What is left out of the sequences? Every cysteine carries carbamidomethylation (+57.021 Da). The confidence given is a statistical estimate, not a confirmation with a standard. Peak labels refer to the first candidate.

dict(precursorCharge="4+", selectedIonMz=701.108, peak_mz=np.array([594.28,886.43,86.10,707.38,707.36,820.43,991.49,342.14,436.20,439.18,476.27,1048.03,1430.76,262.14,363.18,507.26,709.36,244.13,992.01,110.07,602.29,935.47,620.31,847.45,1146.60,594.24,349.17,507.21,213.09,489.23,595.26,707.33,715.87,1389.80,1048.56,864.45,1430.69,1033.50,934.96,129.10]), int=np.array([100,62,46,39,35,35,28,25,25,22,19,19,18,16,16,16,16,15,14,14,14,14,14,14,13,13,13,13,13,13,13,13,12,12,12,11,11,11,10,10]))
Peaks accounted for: y2 = 262.14, y3 = 349.17, y4 = 436.20, y6 = 594.28, y7 = 707.36, y8 = 820.43, b5 = 476.27, b7 = 620.31, b9 = 847.45, b12 = 1146.60, b14++ = 715.87, b17++ = 886.43, b18++ = 934.96, b19++ = 991.49, b20++ = 1048.03, y2-H2O = 244.13, y5-H2O = 489.23, int. PD = 213.09, int. PGHA = 363.18, int. PDEP = 439.18, imm L/I = 86.10, imm H = 110.07
Possible sequences: {"LPGHAGSINEVAFHPDEPIIISASSDK": "confident, 99%"}
Mods: none
Theoretical neutral mass: 2800.4032 Da
Bonds covered: 13 of 26
Source protein: U5 small nuclear ribonucleoprotein 40 kDa protein (SNRNP40, Q96DI7)
Taxon: Homo sapiens
Neutral mass: 2800.403 Da
Residues whose order the peaks leave open: L1-A5, G6-S7, I8-N9, E10-A12, F13-H14, P15-E17, S22-A23, D26-K27

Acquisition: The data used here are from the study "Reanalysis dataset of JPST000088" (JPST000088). Source species: Homo sapiens. Protease: trypsin. Instrument = TripleTOF 5600.